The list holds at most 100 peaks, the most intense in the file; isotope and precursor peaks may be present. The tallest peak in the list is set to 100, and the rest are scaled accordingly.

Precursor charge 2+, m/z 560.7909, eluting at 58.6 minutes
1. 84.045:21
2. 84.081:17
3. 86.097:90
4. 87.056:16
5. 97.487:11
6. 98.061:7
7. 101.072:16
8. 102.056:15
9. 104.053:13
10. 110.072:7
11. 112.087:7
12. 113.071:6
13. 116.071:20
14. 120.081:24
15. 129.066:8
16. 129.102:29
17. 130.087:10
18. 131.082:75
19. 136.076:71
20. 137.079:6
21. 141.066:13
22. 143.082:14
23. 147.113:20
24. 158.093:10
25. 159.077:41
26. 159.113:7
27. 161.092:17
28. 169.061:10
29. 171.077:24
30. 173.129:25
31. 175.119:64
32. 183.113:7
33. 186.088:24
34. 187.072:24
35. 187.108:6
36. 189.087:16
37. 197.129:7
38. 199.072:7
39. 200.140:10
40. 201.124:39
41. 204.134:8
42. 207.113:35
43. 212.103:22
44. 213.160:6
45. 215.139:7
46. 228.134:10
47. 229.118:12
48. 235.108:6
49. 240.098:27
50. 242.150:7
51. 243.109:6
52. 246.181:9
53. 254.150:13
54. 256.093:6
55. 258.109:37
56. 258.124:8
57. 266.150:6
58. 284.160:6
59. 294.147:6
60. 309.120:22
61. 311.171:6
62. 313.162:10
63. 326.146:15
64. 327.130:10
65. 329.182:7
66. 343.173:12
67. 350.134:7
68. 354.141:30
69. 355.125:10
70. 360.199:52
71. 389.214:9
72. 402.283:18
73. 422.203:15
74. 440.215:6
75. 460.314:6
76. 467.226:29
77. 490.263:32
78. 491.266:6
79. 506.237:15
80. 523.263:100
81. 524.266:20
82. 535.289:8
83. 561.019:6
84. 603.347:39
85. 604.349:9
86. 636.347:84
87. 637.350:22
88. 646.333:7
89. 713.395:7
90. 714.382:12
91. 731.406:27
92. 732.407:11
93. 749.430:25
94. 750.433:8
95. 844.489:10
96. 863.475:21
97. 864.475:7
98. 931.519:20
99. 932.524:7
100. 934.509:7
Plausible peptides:
1) EGANLLYGGAR (high)
Monoisotopic mass: 1119.5673 Da; Error: -0.0 ppm; Cleavages seen: 7 of 10; Measured neutral mass: 1119.567 Da
Labelled peaks: 175.12 y1; 360.20 y4; 523.26 y5; 636.35 y6; 749.43 y7; 863.48 y8; 934.51 y9; 187.07 b2; 258.11 b3; 158.09 y1-NH3; 343.17 y4-NH3; 506.24 y5-NH3; 169.06 b2-H2O; 240.10 b3-H2O; 354.14 b4-H2O; 355.13 b4-NH3; 467.23 b5-H2O; 102.06 a1; 159.08 a2; 101.07 internal GA-CO; 129.07 internal GA; 186.09 internal AN; 200.14 internal NL-CO; 228.13 internal NL; 243.11 internal GAN; 84.05 imm(E-H2O); 86.10 imm(L/I); 87.06 imm(N); 112.09 imm(R-NH3); 136.08 imm(Y); 137.08 imm(Y) M+1; 524.27 y5 M+1; 637.35 y6 M+1; 750.43 y7 M+1; 864.48 y8 M+1

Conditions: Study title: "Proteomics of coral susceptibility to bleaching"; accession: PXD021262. Coral tissue and skeleton crushed, sonicated in 6 M urea, reduced (TCEP), alkylated (IAA), trypsin digested, C18 desalted with PRTC standard; 90 min 5–35% acetonitrile gradient on 40 cm C18 column, Q Exactive HF, DDA. Conditions of this sample: organism: Montipora capitata; material: coral tissue and skeletal matrix. The proteins were cleaved with trypsin. Fragmentation: HCD.